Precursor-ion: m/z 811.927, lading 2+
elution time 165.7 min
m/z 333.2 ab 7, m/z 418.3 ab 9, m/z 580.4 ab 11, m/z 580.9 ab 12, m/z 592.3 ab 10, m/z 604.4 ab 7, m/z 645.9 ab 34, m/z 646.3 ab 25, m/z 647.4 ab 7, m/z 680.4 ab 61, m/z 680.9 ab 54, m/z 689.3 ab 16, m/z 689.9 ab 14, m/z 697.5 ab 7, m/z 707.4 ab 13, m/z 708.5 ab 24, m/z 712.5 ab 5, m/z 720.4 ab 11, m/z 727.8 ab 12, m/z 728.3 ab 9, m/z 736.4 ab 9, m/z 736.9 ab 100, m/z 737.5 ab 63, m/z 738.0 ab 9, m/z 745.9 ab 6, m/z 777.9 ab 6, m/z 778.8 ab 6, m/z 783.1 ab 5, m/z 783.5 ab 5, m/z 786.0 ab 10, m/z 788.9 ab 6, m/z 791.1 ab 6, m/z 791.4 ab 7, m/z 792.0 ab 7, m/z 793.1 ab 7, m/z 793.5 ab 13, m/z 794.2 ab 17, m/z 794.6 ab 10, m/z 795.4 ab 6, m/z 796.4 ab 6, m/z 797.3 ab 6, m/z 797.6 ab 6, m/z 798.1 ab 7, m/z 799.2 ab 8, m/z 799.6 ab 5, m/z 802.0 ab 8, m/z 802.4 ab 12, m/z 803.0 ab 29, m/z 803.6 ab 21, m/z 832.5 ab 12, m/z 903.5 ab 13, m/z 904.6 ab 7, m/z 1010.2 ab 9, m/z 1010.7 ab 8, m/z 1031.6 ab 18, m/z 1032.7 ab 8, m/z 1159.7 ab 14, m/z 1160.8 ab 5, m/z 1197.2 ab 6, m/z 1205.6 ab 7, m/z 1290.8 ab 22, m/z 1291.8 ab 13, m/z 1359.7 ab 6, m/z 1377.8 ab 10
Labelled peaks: {"333.2": "y3+", "592.3": "y5+", "720.4": "y6+", "791.4": "y7+", "1205.6": "y10+", "418.3": "b1+", "604.4": "b2+", "832.5": "b4+", "903.5": "b5+", "1031.6": "b6+", "1159.7": "b7+", "1290.8": "b8+", "1377.8": "b9+", "1359.7": "b9-H2O+", "803.0": "p-H2O++", "1032.7": "b6+ iso1", "1160.8": "b7+ iso1", "1291.8": "b8+ iso1"}
Ranked matches:
1. (itraq8)-IWDLAQQMSLN (confidence 99%)
Calculated monoisotopic mass: 1621.8441 Da
Intensity explained: 23%
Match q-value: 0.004
Organism: Rattus norvegicus
Neutral mass: 1621.839 Da
Specificity: one end was not made by the enzyme
Residues the ladder does not order: D3-L4, L10-N11

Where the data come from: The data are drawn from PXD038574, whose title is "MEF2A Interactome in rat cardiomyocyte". The material is from Rattus norvegicus. The sample: strain: Sprague Dawley; material: primary neonatal cardiomyocytes; treatment: anti-Flag immunoprecipitation; medium: DMEM/F12 with 10% fetal bovine serum; mixed conditions: 3 Flag-MEF2A transfected and 3 non-transfected control IPs. The peptides result from digestion with trypsin. Peptides were fragmented with CID and the spectra were recorded on Orbitrap Fusion. Fragments were measured at unit resolution, so match them within 0.5 m/z.